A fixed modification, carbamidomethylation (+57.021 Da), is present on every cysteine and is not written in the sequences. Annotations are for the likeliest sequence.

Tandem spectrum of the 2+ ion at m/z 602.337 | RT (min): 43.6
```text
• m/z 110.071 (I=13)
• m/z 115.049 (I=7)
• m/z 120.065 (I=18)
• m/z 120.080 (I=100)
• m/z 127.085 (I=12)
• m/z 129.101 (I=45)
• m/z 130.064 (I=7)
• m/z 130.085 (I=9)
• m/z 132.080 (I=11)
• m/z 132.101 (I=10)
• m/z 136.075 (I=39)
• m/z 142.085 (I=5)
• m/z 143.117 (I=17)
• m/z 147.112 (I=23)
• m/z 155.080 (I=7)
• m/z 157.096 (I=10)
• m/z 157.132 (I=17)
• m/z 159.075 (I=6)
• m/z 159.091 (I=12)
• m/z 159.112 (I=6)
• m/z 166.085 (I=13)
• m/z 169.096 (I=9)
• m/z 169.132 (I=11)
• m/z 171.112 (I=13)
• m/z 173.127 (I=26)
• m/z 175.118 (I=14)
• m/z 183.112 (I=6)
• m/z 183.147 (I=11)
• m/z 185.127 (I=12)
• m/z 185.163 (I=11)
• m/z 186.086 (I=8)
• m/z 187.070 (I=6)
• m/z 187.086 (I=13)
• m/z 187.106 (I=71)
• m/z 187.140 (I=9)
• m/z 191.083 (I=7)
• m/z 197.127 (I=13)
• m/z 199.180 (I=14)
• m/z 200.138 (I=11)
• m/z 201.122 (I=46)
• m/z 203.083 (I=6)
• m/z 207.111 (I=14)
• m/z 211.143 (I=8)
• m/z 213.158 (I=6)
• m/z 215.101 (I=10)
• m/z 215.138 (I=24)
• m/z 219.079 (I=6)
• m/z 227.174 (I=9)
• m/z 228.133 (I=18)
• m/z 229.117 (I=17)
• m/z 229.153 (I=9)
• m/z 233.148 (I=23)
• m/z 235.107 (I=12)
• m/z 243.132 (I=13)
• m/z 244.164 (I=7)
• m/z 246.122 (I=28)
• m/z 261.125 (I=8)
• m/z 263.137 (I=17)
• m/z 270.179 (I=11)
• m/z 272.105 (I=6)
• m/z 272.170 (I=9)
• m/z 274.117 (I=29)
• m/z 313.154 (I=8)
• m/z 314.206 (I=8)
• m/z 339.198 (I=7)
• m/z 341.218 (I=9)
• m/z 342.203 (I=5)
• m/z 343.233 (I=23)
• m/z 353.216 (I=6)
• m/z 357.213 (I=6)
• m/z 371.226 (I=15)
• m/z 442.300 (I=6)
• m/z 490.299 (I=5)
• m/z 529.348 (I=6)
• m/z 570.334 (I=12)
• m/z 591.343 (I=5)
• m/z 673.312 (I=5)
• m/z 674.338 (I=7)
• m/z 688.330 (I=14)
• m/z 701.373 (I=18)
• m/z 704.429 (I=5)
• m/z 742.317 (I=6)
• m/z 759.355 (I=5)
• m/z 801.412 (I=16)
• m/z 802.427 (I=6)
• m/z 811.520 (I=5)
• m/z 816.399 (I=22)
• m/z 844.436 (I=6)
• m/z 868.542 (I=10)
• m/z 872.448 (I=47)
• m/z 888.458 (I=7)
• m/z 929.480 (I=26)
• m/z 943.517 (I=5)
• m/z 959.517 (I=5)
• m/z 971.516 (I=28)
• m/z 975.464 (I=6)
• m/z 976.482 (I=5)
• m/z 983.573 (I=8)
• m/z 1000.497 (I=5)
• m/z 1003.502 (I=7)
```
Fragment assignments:
| m/z | ion |
|---|---|
| 120.065 | y1 |
| 233.148 | y2 |
| 200.138 | b2 |
| 688.330 | b6 |
| 801.412 | b7 |
| 872.448 | b8 |
| 971.516 | b9 |
| 215.138 | y2-H2O |
| 314.206 | y3-H2O |
| 183.112 | b2-NH3 |
| 943.517 | a9 |
Ranked matches: {"KAMLEDIAVLT": "highly likely, 90%"}
Modifications: none | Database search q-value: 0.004 | Observed mass: 1202.659 Da | Peptide ends: one end was not made by the enzyme | Order not shown by the fragments: K1-A2, M3-D6

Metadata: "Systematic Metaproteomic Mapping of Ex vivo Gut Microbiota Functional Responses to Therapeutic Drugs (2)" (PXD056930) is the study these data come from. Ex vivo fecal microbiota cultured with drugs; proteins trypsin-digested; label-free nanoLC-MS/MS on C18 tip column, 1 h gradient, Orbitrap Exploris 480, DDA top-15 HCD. Sample conditions: organism: human gut metagenome; material: feces (ex vivo cultured gut microbiota). Proteins were subjected to digestion with trypsin. Fragmentation was carried out by HCD, with Orbitrap Exploris 480 as the instrument.